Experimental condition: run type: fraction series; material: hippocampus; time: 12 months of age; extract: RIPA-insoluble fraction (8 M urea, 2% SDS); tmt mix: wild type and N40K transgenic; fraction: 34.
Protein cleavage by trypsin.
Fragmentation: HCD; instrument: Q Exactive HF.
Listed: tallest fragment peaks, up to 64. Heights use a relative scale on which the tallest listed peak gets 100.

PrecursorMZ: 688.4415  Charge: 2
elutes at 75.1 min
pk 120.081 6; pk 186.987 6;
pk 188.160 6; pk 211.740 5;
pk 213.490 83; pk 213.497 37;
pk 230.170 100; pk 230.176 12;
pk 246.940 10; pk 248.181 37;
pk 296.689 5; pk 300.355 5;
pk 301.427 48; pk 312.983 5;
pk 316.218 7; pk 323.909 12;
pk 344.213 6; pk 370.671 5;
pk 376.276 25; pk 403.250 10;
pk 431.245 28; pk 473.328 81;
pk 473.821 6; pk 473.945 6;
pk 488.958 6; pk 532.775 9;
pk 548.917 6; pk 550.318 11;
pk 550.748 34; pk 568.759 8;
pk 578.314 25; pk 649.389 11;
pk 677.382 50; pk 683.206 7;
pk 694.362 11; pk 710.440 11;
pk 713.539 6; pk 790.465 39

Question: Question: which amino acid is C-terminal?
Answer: Lysine, written K.

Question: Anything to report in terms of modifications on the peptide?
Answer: Yes, it has a TMT 6/10/11-plex tag on the N-terminus and a TMT 6/10/11-plex tag on K8.

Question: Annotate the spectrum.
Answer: 120.081 [Imm-F]; 230.170 [tag ion]; 316.218 [a1]; 344.213 [b1]; 376.276 [y1]; 403.250 [a2]; 431.245 [b2]; 473.328 [y2]; 550.318 [a3]; 578.314 [b3]; 649.389 [a4]; 677.382 [b4]; 790.465 [b5]

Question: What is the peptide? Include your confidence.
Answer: [+229.1629]-NSFVLIPK[+229.1629] - confident, 99%

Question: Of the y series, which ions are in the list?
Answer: y1 and y2.

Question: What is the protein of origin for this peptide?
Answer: Taperin (Tprn, A2AI08), residues 369 to 376.

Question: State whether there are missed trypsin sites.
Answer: No missed cleavages.